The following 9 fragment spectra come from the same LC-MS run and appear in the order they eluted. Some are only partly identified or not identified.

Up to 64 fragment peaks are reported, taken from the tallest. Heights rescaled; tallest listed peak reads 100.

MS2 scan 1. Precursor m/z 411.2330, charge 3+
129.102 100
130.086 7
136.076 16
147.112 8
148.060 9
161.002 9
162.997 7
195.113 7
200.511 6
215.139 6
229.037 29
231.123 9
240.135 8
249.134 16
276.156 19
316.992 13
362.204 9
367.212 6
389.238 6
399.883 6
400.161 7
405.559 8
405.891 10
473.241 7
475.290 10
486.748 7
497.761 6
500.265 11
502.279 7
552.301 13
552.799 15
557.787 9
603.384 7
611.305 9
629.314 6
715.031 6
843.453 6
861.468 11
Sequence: KLEEEKLSQK
Estimated confidence: near certain
Lower-ranked matches: none
Explained peaks: 147.112 = y1, 362.204 = y3, 475.290 = y4, 603.384 = y5, 861.468 = y7, 552.301 = y9^2, 500.265 = b4, 629.314 = b5, 129.102 = y1-H2O, 130.086 = y1-NH3, 843.453 = y7-H2O, 486.748 = y8-H2O^2, 611.305 = b5-H2O, 405.559 = precursor-NH3^3, 405.891 = precursor-NH3^3 M+1, 552.799 = y9^2 M+1

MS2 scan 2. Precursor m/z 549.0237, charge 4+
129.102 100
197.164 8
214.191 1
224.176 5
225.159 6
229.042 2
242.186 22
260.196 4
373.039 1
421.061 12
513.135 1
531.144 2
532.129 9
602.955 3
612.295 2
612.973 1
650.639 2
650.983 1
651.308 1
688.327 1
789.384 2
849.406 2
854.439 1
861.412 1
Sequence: unidentified

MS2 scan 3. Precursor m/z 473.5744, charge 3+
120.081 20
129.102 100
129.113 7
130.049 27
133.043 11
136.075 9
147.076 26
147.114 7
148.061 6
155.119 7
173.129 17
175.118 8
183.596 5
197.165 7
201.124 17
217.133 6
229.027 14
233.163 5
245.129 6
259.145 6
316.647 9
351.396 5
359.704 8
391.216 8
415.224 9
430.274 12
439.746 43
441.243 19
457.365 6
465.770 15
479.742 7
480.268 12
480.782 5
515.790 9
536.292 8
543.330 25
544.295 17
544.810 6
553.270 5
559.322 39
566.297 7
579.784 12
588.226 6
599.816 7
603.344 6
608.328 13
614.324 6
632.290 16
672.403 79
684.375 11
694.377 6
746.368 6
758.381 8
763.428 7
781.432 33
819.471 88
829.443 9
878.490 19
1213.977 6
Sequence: unidentified

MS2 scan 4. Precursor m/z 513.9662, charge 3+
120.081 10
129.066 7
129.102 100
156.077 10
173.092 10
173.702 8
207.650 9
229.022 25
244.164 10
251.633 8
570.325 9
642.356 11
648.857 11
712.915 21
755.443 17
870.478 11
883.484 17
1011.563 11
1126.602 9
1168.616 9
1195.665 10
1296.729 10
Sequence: KTALQQLERIDKP
Estimated confidence: very likely
Lower-ranked matches: none
Explained peaks: 244.164 = y2, 1126.602 = y9, 1296.729 = b11, 648.857 = b11^2, 712.915 = b12^2

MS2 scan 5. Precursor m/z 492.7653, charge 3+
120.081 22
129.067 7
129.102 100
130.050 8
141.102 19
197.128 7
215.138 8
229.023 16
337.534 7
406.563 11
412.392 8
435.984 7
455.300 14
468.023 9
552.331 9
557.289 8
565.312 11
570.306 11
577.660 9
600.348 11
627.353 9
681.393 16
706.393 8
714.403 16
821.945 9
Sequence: no confident match

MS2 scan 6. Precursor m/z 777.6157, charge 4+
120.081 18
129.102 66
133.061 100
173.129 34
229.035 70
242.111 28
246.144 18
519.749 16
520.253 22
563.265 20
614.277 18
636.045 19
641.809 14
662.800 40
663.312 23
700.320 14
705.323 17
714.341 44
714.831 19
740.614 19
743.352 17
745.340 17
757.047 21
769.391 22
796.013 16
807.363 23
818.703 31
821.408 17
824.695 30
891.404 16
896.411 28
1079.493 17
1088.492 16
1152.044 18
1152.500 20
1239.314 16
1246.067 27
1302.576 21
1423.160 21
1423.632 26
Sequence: KRFQDSEFSSSQGEDEKTSQTSLTASIN
Estimated confidence: toss-up
Lower-ranked matches: none
Explained peaks: 133.061 = y1, 246.144 = y2, 519.749 = b8^2, 563.265 = b9^2, 714.341 = b12^2, 807.363 = b14^2, 896.411 = y17-NH3^2, 705.323 = b12-H2O^2, 1423.160 = b26-NH3^2, 120.081 = Imm-F

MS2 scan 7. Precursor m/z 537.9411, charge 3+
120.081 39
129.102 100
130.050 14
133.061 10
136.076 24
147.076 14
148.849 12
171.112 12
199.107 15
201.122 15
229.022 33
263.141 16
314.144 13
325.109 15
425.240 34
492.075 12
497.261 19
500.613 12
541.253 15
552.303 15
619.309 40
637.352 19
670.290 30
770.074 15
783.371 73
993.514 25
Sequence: unknown

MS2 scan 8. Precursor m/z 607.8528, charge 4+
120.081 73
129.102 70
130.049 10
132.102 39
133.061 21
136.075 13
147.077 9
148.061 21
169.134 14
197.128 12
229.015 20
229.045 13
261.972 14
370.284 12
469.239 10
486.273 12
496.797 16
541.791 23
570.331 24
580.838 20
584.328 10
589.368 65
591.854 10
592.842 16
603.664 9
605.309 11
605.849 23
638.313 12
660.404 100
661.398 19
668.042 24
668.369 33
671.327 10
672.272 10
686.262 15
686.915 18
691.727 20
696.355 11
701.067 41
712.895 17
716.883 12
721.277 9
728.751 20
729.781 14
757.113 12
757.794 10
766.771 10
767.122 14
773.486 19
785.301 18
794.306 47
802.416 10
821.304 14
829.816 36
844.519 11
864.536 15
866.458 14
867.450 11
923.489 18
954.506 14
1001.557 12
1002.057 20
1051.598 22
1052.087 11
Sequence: KKLPSVEGLHAIVVSDRDGVPVI
Estimated confidence: very likely
Lower-ranked matches: none
Explained peaks: 132.102 = y1, 129.102 = b2^2, 370.284 = b3, 580.838 = b11^2, 686.915 = b13^2, 1001.557 = b19^2, 668.042 = b19^3, 701.067 = b20^3, 1002.057 = b19^2 M+1

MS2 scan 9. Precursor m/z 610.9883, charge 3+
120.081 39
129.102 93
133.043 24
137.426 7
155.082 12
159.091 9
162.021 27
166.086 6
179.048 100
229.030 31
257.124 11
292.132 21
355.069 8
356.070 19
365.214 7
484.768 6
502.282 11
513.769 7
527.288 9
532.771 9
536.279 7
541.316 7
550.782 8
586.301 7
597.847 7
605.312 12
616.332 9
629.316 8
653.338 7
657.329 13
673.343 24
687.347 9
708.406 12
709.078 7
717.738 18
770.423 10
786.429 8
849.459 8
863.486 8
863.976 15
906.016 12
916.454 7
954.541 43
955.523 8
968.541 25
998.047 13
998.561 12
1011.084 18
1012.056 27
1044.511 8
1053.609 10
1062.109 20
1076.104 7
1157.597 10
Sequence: no confident match

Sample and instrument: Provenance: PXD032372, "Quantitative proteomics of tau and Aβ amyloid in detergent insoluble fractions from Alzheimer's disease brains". The biological material was derived from Homo sapiens. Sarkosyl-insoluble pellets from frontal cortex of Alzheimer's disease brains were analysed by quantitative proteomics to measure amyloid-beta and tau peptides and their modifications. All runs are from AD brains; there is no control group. 1% sarkosyl extraction of frontal cortex, 100,000g pellet, trypsin or Lys-N digestion, stable isotope labelled standards, label-free LC-MS/MS on Orbitrap. Proteolysis was carried out with Lys-N. Measured on Orbitrap Eclipse (HCD).